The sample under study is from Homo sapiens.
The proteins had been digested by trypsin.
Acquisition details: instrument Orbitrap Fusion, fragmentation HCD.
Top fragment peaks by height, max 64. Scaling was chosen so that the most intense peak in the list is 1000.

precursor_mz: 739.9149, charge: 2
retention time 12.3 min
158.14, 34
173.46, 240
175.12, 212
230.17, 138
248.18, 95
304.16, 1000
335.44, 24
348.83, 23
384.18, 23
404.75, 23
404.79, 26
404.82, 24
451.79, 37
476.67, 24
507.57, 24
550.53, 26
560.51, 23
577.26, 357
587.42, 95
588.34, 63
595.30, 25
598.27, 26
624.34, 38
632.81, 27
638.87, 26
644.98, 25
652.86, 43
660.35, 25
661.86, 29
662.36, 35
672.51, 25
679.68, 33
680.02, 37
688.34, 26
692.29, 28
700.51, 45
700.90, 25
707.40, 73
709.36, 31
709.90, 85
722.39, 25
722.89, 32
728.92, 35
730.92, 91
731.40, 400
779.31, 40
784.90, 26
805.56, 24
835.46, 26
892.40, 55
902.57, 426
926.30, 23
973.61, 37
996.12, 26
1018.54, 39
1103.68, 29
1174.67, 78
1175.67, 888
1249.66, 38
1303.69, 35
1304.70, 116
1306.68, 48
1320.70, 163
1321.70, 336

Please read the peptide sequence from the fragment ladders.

With m/z 739.9149 and charge 2+, the precursor has a neutral mass of 1477.815 Da.

y ladder as read from the C-terminus, with water plus a proton (19.018) as the base:
y1 175.12: +156.10 = R
y2 304.16: +129.04 = E
y 577.26: +273.10 = perhaps C(+57.02) + L/I, or S + W (order unknown)
y 692.29: +115.03 = D
y 779.31: +87.02 = S
y 892.40: +113.09 = L/I
Going from the last y ion to the whole peptide (MH+): 586.42 = K(+229.16) with the terminal +229.16

For the b series, read from the N-terminus and start from a proton (1.007):
b1 587.42: +586.41 = K(+229.16) with the terminal +229.16
b2 700.51: +113.09 = L/I
b4 902.57: +202.06 = perhaps A + M, or D + S (order unknown)
b5 973.61: +71.04 = A
b7 1175.67: +202.06 = perhaps A + M, or D + S (order unknown)
b8 1304.70: +129.03 = E
Step from the final b ion to the whole peptide (MH+ - H2O): 156.11 = R

So far the sequence reads (tmt)-K(tmt)LSDA[gap 202.06]ER, with masses in place of the unread parts. I and L are not distinguished.

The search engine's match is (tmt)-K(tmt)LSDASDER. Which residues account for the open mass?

SD accounts for the 202.06 gap (calc. 202.059).
Its calculated mass is 1477.814 Da, and the precursor gives 1477.815.

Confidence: very strong
Interpreted peaks: y1+ at 175.12, y2+ at 304.16, y5+ at 577.26, y6+ at 692.29, y7+ at 779.31, y8+ at 892.40, b1+ at 587.42, b2+ at 700.51, b4+ at 902.57, b4++ at 451.79, b5+ at 973.61, b7+ at 1175.67, b7++ at 588.34, b8+ at 1304.70, b8++ at 652.86, a2+ at 672.51, precursor-NH3++ at 731.40, intact tag at 230.17